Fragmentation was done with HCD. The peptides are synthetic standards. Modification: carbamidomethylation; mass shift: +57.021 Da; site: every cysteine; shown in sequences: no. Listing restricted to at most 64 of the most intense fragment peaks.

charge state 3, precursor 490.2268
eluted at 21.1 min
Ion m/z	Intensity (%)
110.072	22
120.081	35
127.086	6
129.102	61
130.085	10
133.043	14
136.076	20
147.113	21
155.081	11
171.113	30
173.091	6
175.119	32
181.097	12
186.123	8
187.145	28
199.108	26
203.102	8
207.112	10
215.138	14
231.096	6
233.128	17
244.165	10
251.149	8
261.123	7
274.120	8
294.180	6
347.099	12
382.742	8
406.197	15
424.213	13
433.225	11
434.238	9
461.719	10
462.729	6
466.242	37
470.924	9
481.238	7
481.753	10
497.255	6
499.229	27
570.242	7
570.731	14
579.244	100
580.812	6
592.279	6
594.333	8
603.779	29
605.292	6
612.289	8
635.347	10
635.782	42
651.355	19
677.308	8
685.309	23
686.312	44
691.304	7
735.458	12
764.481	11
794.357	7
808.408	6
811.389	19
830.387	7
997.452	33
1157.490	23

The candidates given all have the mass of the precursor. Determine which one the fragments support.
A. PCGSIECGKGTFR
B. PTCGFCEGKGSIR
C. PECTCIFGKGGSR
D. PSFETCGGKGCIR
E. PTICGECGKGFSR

Option E, PTICGECGKGFSR.

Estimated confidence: 0.99
Labelled peaks: 120.081 immonium F, 133.043 immonium C(cam), 171.113 a(2), 175.119 y(1), 181.097 b(2)-H2O, 186.123 int GK, 187.145 int TI-CO, 199.108 b(2), 215.138 int TI, 274.120 int IC, 294.180 b(3)-H2O, 347.099 int CGE, 406.197 y(7)^2, 461.719 y(8)-H2O^2, 466.242 y(4), 499.229 y(9)^2, 570.242 y(10)-H2O^2, 570.731 y(10)-NH3^2, 579.244 y(10)^2, 594.333 y(5), 635.782 y(11)^2, 651.355 y(6), 677.308 y(12)-H2O^2, 686.312 y(12)^2, 794.357 y(7)-NH3, 811.389 y(7), 997.452 y(9), 1157.490 y(10)